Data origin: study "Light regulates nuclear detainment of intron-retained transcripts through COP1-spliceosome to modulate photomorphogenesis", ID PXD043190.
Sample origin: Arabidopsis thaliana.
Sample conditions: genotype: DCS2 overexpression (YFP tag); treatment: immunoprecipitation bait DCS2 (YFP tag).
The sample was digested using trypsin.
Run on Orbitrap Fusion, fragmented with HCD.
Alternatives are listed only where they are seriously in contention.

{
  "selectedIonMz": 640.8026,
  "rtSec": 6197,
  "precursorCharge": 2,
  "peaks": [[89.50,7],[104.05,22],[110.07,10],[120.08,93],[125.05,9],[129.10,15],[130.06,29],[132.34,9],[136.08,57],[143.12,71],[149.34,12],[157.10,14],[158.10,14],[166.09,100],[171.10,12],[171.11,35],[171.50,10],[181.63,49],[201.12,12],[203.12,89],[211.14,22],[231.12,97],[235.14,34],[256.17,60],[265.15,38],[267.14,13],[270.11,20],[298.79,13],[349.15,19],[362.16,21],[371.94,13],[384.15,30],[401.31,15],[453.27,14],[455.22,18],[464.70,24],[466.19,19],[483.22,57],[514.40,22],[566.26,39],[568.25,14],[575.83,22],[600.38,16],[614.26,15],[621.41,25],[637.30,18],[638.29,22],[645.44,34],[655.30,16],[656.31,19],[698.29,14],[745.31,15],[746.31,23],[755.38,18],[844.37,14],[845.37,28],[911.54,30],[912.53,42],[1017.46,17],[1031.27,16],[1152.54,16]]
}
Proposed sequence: MVMPGDNVTAVF
Posterior probability: 0.99
Modified residues: none
Elemental formula: C56H89N13O17S2
Calculated monoisotopic mass: 1279.5941 Da
Error: -2.7 ppm
Explained intensity: 34%
Cleavages seen: 5 of 11
Observed mass: 1279.591 Da
Stretches of unproven order: M1-V2, P4-V8, T9-A10
Labelled peaks: [(104.05, "imm. M"), (120.08, "imm. F"), (166.09, "y1"), (203.12, "a2"), (231.12, "b2"), (265.15, "y2"), (270.11, "internal PGD"), (362.16, "b3"), (384.15, "internal PGDN"), (483.22, "internal PGDNV"), (844.37, "b8")]